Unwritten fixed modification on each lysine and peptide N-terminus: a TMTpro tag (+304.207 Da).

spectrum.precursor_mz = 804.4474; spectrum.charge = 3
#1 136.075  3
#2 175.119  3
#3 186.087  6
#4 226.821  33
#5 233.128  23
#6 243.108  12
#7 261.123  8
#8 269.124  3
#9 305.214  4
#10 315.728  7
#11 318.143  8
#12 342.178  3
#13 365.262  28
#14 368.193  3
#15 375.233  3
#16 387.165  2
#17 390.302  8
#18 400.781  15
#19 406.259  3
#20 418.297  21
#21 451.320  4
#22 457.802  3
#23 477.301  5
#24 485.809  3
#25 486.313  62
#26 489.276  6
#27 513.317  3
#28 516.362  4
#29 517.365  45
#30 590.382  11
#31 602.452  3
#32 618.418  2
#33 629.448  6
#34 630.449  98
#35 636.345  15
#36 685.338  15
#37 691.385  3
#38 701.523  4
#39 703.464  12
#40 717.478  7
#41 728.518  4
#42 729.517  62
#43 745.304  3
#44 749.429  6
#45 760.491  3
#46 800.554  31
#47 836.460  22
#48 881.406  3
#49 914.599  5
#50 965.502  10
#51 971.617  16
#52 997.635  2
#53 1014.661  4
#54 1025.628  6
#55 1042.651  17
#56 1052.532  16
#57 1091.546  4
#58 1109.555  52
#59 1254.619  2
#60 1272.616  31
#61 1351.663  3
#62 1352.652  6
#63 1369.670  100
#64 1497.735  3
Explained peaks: 136.075 [imm. Y], 175.119 [y1], 186.087 [AN internal], 233.128 [PY-CO internal], 243.108 [ANG internal], 261.123 [PY internal], 305.214 [tag ion], 318.143 [PYG internal], 342.178 [VANG internal], 375.233 [y3], 390.302 [a1], 418.297 [b1], 489.276 [y4], 517.365 [b2], 602.452 [a3], 630.449 [b3], 636.345 [y5], 685.338 [y12++], 701.523 [a4], 729.517 [b4], 749.429 [y6], 800.554 [b5], 836.460 [y7], 914.599 [b6], 965.502 [y8], 971.617 [b7], 1014.661 [a8], 1025.628 [b8-NH3], 1042.651 [b8], 1052.532 [y9], 1091.546 [y10-H2O], 1109.555 [y10], 1254.619 [y11-H2O], 1272.616 [y11], 1351.663 [y12-H2O], 1352.652 [y12-NH3], 1369.670 [y12], 1497.735 [y14]
Possible identities:
#1 IVIVANGAPYGSESLFNSLR - very strong
Elemental formula: C103[13C]7H176N26[15N]2O32 | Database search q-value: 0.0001 | Observed mass: 2410.320 Da

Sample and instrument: The enzyme used for digestion was trypsin. Instrument for these spectra: Orbitrap Fusion Lumos.